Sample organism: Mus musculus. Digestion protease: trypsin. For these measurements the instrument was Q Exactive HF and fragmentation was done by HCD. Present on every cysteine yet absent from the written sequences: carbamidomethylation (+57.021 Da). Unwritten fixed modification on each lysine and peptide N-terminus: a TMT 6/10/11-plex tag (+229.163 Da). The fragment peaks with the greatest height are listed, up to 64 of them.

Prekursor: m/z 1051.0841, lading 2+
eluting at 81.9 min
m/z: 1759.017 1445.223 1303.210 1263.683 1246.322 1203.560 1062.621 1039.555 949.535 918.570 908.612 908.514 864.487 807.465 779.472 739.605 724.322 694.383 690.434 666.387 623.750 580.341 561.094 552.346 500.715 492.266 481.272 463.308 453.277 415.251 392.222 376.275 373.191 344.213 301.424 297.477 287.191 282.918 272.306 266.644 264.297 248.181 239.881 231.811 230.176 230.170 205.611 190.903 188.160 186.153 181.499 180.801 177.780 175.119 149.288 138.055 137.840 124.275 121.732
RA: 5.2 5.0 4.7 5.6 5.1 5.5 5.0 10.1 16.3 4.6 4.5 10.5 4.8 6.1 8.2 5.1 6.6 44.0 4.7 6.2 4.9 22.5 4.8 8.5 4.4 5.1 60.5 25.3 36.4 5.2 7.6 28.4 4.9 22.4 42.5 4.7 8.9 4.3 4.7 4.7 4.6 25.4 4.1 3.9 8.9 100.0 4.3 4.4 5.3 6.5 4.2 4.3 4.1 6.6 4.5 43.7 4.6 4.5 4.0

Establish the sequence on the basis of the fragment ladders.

The precursor's neutral mass is 2100.154 Da, given m/z 1051.0841 and charge 2+.

The y series goes from the C-terminus, and its starting value is water plus a proton (19.018):
y1 376.275: +357.257 = K(+229.16)
y2 463.308: +87.033 = S
y4 690.434: +227.126 = tentatively A + R, or L/I + N, or Q + V, order unknown
y ion 949.535: +259.101 = tentatively C(+57.02) + V, or M + Q, order unknown
y ion 1062.621: +113.086 = L/I
The whole peptide (MH+) lies 1038.54 above the last y ion, matching residues not identified by this step

Beginning at a proton (1.007), read the b ions from the N-terminus:
b1 287.191: +286.184 = G with the terminal +229.16
b2 344.213: +57.022 = G
b3 481.272: +137.059 = H
b4 580.341: +99.069 = V
b5 694.383: +114.042 = N
b6 807.465: +113.082 = L/I
b7 908.514: +101.049 = T
b8 1039.555: +131.041 = M

Partial sequence: GGHVNLTML<259.101><227.126>SK. Mass does not tell L from I, so L stands for either.

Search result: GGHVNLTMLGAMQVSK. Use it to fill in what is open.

- GAM: calculated 259.099, observed 259.101
- QV: calculated 227.127, observed 227.126
Total: 2100.159 Da calculated, 2100.154 Da from the precursor.

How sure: 99%
Fragment assignments:
cleaved tag 230.170
b1 287.191
b2 344.213
int. MLGA 373.191
y1 376.275
a3 453.277
y2 463.308
b3 481.272
a4 552.346
b4 580.341
a5 666.387
y4 690.434
b5 694.383
a6 779.472
b6 807.465
b7 908.514
y7 949.535
b8 1039.555
y8 1062.621